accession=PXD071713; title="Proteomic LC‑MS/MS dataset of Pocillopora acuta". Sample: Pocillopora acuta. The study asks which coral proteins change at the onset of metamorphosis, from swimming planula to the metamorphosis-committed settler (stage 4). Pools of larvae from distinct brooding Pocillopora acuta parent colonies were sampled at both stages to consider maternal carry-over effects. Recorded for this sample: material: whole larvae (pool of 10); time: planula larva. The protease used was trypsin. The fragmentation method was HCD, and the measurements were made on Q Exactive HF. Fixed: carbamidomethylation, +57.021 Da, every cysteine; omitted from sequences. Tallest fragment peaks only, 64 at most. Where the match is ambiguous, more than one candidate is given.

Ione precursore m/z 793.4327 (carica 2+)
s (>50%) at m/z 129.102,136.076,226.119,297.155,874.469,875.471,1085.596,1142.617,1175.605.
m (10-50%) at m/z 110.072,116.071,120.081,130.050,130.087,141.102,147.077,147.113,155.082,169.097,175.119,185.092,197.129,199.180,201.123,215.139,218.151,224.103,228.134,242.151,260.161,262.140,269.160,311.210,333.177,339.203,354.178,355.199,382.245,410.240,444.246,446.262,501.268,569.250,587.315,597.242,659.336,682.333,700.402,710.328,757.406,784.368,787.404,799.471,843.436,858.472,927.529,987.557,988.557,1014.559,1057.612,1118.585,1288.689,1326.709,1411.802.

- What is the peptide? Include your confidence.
  SRTEIIVQSAGPSLQ [99%]

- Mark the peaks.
  226.119  int(AGP)
1142.617  b(11)
1085.596  b(10)
799.471  b(7)
700.402  b(6)
927.529  b(8)
147.077  y(1)
501.268  y(5)
444.246  y(4)
260.161  y(2)
587.315  b(5)
1014.559  b(9)
242.151  y(2)-H2O
130.050  y(1)-NH3
1326.709  b(13)
659.336  y(7)
355.199  int(GPSL)

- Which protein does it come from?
  Uncharacterized protein (pdam_00001018, A0A3M6T619, Pocillopora damicornis), residues 2002 to 2016.

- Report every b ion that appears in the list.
  b5, b6, b7, b8, b9, b10, b11 and b13.